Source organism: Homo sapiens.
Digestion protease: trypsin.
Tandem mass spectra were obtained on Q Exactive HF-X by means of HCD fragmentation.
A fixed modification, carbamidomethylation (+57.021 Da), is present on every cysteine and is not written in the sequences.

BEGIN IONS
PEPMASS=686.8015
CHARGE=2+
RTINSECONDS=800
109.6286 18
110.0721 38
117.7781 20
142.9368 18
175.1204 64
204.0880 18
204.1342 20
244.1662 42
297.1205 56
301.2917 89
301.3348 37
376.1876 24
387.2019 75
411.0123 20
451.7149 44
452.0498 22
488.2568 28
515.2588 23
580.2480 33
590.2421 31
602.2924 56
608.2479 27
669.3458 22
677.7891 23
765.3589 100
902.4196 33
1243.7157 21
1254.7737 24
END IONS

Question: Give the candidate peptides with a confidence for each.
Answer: [Gln->pyro-Glu]-QGQSSHYSQPDR, probability 0.99

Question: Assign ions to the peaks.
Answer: {"y_1": 175.1204, "y_3": 387.2019, "y_4": 515.2588, "y_5": 602.2924, "y_6": 765.3589, "y_7": 902.4196, "y_7^2": 451.7149, "b_3": 297.1205, "b_6": 608.2479, "b_6-H2O": 590.2421, "a_6": 580.2480, "immonium H": 110.0721}

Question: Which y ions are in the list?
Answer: y1, y3, y4, y5, y6 and y7.